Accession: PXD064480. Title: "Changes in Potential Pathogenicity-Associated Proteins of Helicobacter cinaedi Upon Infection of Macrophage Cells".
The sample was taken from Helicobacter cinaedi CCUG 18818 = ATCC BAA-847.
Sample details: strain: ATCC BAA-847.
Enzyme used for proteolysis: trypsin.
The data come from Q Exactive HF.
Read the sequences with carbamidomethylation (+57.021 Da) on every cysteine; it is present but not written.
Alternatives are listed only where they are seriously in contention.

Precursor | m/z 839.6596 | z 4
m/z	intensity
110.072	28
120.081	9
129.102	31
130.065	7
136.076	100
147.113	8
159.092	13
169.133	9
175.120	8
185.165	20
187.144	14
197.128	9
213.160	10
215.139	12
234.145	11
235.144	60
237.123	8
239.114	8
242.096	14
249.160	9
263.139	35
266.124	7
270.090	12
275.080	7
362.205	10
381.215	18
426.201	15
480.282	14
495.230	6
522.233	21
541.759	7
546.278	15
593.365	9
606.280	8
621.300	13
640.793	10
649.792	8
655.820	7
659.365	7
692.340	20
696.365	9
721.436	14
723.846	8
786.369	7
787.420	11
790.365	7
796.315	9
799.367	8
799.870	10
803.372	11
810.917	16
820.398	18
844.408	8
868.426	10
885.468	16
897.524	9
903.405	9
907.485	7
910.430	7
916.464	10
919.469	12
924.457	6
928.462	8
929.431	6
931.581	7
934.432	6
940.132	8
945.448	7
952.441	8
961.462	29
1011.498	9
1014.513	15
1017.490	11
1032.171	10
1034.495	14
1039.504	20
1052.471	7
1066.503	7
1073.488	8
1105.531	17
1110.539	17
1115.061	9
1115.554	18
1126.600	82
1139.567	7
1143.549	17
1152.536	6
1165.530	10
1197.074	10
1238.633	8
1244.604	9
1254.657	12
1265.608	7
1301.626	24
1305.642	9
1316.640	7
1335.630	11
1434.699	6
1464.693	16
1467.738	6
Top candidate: VYYIWTHDSIGVGEDGATHQPIEQLSHFR
Estimated confidence: 0.99
Formula: C152H219N41O46; Share of listed intensity explained: 41%; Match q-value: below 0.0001; Protein match: Transketolase (tktA, A0AAI8MN88); Protein's organism: Helicobacter cinaedi; Precursor neutral mass: 3354.609 Da
Fragment ions:
175.120	y1
546.278	y4
659.365	y5
787.420	y6
916.464	y7
1126.600	y9
1254.657	y10
696.365	y11^2
810.917	y14^2
868.426	y15^2
961.462	y17^2
1039.504	y19^2
1139.567	y21^2
1197.074	y22^2
1265.608	y23^2
263.139	b2
426.201	b3
1165.530	b9
1335.630	b11
1434.699	b12
235.144	a2
239.114	int. TH
266.124	int. HQ
110.072	immonium H
120.081	immonium F
136.076	immonium Y
159.092	immonium W